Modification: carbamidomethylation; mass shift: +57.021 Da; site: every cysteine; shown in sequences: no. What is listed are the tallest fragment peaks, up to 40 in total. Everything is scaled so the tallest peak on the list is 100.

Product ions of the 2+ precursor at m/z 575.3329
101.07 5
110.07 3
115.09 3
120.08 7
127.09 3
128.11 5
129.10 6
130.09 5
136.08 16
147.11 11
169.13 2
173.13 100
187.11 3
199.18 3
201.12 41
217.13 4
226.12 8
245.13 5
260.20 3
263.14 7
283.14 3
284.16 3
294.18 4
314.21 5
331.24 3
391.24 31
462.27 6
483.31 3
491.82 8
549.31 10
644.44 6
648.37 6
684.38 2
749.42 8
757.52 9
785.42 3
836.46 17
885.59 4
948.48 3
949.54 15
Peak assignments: Imm-F (120.08), y1-H2O (129.10), y1-NH3 (130.09), y1 (147.11), a2 (173.13), int VS (187.11), b2 (201.12), int PF-CO (217.13), int PF (245.13), y2 (294.18), b3 (314.21), y3 (391.24), y4 (462.27), y5 (549.31), y6 (648.37), y7 (749.42), y8 (836.46), y9 (949.54)
Call: SILSTVSAPFK (confidence 0.99)
PTMs: none | Monoisotopic mass: 1148.6441 Da | Intensity explained: 73% | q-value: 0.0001 | Organism: Candida albicans | Order not fixed by the main ion series: S1-I2

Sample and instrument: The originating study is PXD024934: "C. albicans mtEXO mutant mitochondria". The sample is from Candida albicans. The sample: material: isolated mitochondria; extract: FASP trypsin digest. Proteolytic enzyme: trypsin. Tandem mass spectra were obtained on LTQ Orbitrap Elite by means of HCD fragmentation.